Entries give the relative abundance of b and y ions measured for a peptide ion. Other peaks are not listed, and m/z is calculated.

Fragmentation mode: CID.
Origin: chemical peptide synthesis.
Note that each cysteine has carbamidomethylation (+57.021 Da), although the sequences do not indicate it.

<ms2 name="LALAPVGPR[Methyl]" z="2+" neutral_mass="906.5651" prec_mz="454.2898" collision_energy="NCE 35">
<mass_to_charge>185.128 270.169 286.187 298.213 305.687 343.209 362.229 369.250 397.748 442.277 539.330 565.371 610.367 723.451 794.488</mass_to_charge>
<I>14 21 1 18 1 4 14 51 1 2 100 3 22 26 2</I>
<ion>"b2" "y5^2+" "y2" "b3" "y6^2+" "y3" "y7^2+" "b4" "y8^2+" "y4" "y5" "b6" "y6" "y7" "y8"</ion>
</ms2>

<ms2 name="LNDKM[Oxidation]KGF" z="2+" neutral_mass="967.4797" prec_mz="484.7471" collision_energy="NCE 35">
<mass_to_charge>166.086 223.108 228.134 249.623 313.670 343.161 351.203 371.184 373.697 402.208 428.205 471.256 498.238 618.292 626.333 741.360 746.387 855.403</mass_to_charge>
<I>9 22 30 1 4 24 16 22 15 55 100 13 13 4 37 63 25 9</I>
<ion>"y1" "y2" "b2" "y4^2+" "y5^2+" "b3" "y3" "y6^2+" "b6^2+" "b7^2+" "y7^2+" "b4" "y4" "b5" "y5" "y6" "b6" "y7"</ion>
</ms2>

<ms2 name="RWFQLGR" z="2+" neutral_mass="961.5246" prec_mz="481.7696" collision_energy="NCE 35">
<mass_to_charge>175.119 232.140 343.188 345.224 394.714 473.283 490.256 618.315 620.352 731.399 788.420 806.431</mass_to_charge>
<I>7 2 2 2 1 100 3 10 11 11 17 29</I>
<ion>"y1" "y2" "b2" "y3" "b6^2+" "y4" "b3" "b4" "y5" "b5" "b6" "y6"</ion>
</ms2>

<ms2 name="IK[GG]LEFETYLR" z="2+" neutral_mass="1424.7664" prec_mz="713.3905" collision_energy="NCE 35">
<mass_to_charge>288.203 356.229 451.266 469.313 552.314 598.356 656.848 681.357 745.424 828.425 874.467 957.468 975.515 1070.552 1138.578 1251.662</mass_to_charge>
<I>3 18 7 17 14 7 46 13 5 26 6 39 3 100 3 4</I>
<ion>"y2" "b2" "y3" "b3" "y4" "b4" "y9^2+" "y5" "b5" "y6" "b6" "y7" "b7" "y8" "b8" "b9"</ion>
</ms2>

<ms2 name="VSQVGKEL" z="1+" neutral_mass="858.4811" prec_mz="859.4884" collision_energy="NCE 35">
<mass_to_charge>315.166 389.239 414.235 446.261 471.256 545.329 599.351 673.388 728.394 760.420</mass_to_charge>
<I>14 10 29 21 14 18 25 6 100 6</I>
<ion>"b3" "y3" "b4" "y4" "b5" "y5" "b6" "y6" "b7" "y7"</ion>
</ms2>

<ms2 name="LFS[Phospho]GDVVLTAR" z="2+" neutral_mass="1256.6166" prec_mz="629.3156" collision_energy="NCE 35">
<mass_to_charge>246.156 261.160 329.716 347.204 387.229 415.740 428.158 460.288 485.180 499.239 559.356 572.774 600.207 658.425 699.275 773.452 798.343 830.473 911.427 997.471 1012.475 1144.540</mass_to_charge>
<I>11 22 9 48 5 1 17 100 5 2 90 33 43 40 11 13 16 34 13 62 6 1</I>
<ion>"y2" "b2" "y6^2+" "y3" "y7^2+" "y8^2+" "b3" "y4" "b4" "y9^2+" "y5" "y10^2+" "b5" "y6" "b6" "y7" "b7" "y8" "b8" "y9" "b9" "y10"</ion>
</ms2>

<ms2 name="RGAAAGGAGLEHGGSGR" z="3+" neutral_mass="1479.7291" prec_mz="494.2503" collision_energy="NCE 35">
<mass_to_charge>175.119 232.140 271.146 285.641 306.664 319.172 335.175 350.162 356.204 376.194 391.717 406.704 427.241 433.215 435.215 456.238 470.733 484.263 524.768 527.755 541.284 553.279 563.273 570.274 581.789 598.792 612.321 625.305 634.311 653.816 662.821 669.343 699.317 782.427 812.401 869.422 911.469</mass_to_charge>
<I>2 1 4 57 6 4 8 7 2 16 3 7 5 100 11 3 4 5 31 3 18 12 2 67 5 2 14 4 2 4 12 59 31 26 3 4 47</I>
<ion>"y1" "y2" "b7^2+" "y6^2+" "b8^2+" "y3" "b9^2+" "y7^2+" "b4" "y4" "b10^2+" "y8^2+" "b5" "y5" "y9^2+" "b11^2+" "y10^2+" "b6" "b12^2+" "y12^2+" "b7" "b13^2+" "y13^2+" "y6" "b14^2+" "y14^2+" "b8" "b15^2+" "y15^2+" "b16^2+" "y16^2+" "b9" "y7" "b10" "y8" "y9" "b11"</ion>
</ms2>

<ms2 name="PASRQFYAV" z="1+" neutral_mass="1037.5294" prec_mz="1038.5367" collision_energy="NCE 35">
<mass_to_charge>352.187 412.230 540.289 627.314 687.357 783.415 850.421 870.447 921.458 941.484</mass_to_charge>
<I>2 41 20 5 8 10 31 20 100 7</I>
<ion>"y3" "b4" "b5" "y5" "b6" "y6" "b7" "y7" "b8" "y8"</ion>
</ms2>

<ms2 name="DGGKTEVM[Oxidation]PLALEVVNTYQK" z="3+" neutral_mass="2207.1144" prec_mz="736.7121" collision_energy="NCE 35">
<mass_to_charge>270.145 275.171 294.635 327.166 344.169 358.172 376.701 417.687 426.235 438.235 459.220 466.213 490.756 522.755 539.282 547.298 558.274 582.817 588.262 614.816 639.359 653.325 679.337 687.331 728.871 752.394 761.403 778.405 810.937 834.366 835.427 851.462 875.458 885.951 925.982 931.419 967.482 980.505 1018.540 1031.512 1044.503 1047.051 1093.589 1115.540 1164.626 1228.624 1357.667 1374.763</mass_to_charge>
<I>2 8 2 3 6 7 7 8 6 25 6 8 15 24 29 10 41 6 17 48 8 54 93 32 51 44 8 51 10 47 60 30 9 59 5 8 35 27 7 100 9 9 14 21 7 10 2 2</I>
<ion>"y4^2+" "y2" "b6^2+" "y5^2+" "b7^2+" "b4" "y6^2+" "b8^2+" "y7^2+" "y3" "b5" "b9^2+" "y8^2+" "b10^2+" "y4" "y9^2+" "b11^2+" "y10^2+" "b6" "b12^2+" "y11^2+" "y5" "b13^2+" "b7" "b14^2+" "y6" "y13^2+" "b15^2+" "y14^2+" "b8" "b16^2+" "y7" "y15^2+" "b17^2+" "y16^2+" "b9" "b18^2+" "y8" "y18^2+" "b19^2+" "b10" "y19^2+" "y9" "b11" "y10" "b12" "b13" "y12"</ion>
</ms2>

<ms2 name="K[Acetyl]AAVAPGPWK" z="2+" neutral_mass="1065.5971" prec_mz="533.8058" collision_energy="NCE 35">
<mass_to_charge>242.150 290.676 313.187 319.187 333.192 367.713 412.255 413.235 430.245 448.753 460.753 483.293 487.266 580.345 584.319 637.367 655.356 734.420 754.425 825.462 896.499 920.499</mass_to_charge>
<I>34 2 72 1 2 2 51 6 5 3 3 46 9 3 80 12 96 3 57 100 9 13</I>
<ion>"b2" "b6^2+" "b3" "b7^2+" "y2" "b8^2+" "b4" "y8^2+" "y3" "y9^2+" "b9^2+" "b5" "y4" "b6" "y5" "b7" "y6" "b8" "y7" "y8" "y9" "b9"</ion>
</ms2>

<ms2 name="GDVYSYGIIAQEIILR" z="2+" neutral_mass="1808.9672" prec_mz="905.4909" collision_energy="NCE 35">
<mass_to_charge>288.203 401.287 435.187 514.371 522.219 643.414 644.885 685.283 688.401 742.304 769.932 771.472 819.467 842.509 855.388 955.594 968.472 1039.510 1068.678 1125.699 1167.568 1288.762 1296.611 1375.794 1409.695 1522.779 1538.858 1635.863</mass_to_charge>
<I>10 28 3 14 6 25 5 13 2 7 12 57 7 88 43 100 40 27 15 68 10 19 14 18 24 21 2 16</I>
<ion>"y2" "y3" "b4" "y4" "b5" "y5" "y11^2+" "b6" "y12^2+" "b7" "y13^2+" "y6" "y14^2+" "y7" "b8" "y8" "b9" "b10" "y9" "y10" "b11" "y11" "b12" "y12" "b13" "b14" "y13" "b15"</ion>
</ms2>

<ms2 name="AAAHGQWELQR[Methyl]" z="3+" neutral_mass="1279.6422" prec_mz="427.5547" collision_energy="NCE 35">
<mass_to_charge>143.081 159.100 189.135 215.642 268.632 280.164 317.193 351.178 361.672 373.203 408.199 430.277 437.233 465.743 482.735 534.273 536.258 546.765 559.320 569.791 605.310 722.337 745.399 851.379</mass_to_charge>
<I>10 8 38 17 5 7 84 8 67 46 15 2 2 11 62 3 45 10 55 100 10 32 7 19</I>
<ion>"b2" "y2^2+" "y1" "y3^2+" "b6^2+" "y4^2+" "y2" "b4" "b7^2+" "y5^2+" "b5" "y3" "y6^2+" "y7^2+" "b9^2+" "y8^2+" "b6" "b10^2+" "y4" "y9^2+" "y10^2+" "b7" "y5" "b8"</ion>
</ms2>

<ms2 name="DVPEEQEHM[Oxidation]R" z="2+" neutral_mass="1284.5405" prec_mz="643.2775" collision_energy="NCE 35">
<mass_to_charge>322.154 459.213 536.230 585.764 588.256 716.314 845.357 1071.452</mass_to_charge>
<I>1 2 100 13 2 2 2 4</I>
<ion>"y2" "y3" "y8^2+" "y9^2+" "y4" "y5" "y6" "y8"</ion>
</ms2>

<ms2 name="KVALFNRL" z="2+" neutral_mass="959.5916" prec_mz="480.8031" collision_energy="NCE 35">
<mass_to_charge>228.171 288.203 299.208 331.703 367.221 402.246 412.292 415.256 416.756 549.314 559.360 662.398 733.436 829.504 832.504</mass_to_charge>
<I>7 1 3 3 3 10 8 18 2 29 3 22 100 2 52</I>
<ion>"b2" "y2" "b3" "y5^2+" "y6^2+" "y3" "b4" "b7^2+" "y7^2+" "y4" "b5" "y5" "y6" "b7" "y7"</ion>
</ms2>